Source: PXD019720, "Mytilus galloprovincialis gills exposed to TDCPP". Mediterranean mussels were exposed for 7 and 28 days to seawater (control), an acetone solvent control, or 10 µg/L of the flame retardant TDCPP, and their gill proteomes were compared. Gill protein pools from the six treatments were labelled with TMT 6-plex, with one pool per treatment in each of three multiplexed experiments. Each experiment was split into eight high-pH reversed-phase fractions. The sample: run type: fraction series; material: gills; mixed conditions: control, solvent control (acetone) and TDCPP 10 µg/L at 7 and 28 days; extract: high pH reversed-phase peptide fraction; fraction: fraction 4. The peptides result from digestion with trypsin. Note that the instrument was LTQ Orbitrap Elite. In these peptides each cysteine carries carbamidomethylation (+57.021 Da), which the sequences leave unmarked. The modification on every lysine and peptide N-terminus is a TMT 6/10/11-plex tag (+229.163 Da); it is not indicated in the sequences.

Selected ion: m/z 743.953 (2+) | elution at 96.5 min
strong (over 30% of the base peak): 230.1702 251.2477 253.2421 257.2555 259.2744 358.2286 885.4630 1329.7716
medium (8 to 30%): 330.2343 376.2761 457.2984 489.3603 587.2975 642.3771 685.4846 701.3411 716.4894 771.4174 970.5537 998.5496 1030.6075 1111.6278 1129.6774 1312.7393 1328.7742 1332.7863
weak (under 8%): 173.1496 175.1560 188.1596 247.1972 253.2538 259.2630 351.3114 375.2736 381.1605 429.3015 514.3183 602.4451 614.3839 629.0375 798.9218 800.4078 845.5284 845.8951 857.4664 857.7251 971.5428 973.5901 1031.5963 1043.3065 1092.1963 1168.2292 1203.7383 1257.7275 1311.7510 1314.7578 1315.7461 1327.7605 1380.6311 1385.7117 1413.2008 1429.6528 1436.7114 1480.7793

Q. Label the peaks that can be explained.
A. 376.2761 is y1 +K | 489.3603 is y2 +L | 602.4451 is y3 +I | 716.4894 is y4 +N | 845.5284 is y5 +E | 973.5901 is y6 +Q | 1030.6075 is y7 +G | 1129.6774 is y8 +V | 358.2286 is b1 +Q | 457.2984 is b2 +V | 514.3183 is b3 +G | 642.3771 is b4 +Q | 771.4174 is b5 +E | 885.4630 is b6 +N | 998.5496 is b7 +I | 1111.6278 is b8 +L | 330.2343 is a1 | 429.3015 is a2 | 614.3839 is a4 | 857.4664 is a6 | 970.5537 is a7 | 230.1702 is whole tag

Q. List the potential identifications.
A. QVGQENILK (secure, 99%)

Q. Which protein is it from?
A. Phosphomannomutase (MGAL_10B014054, A0A8B6DHY4), residues 88 to 96.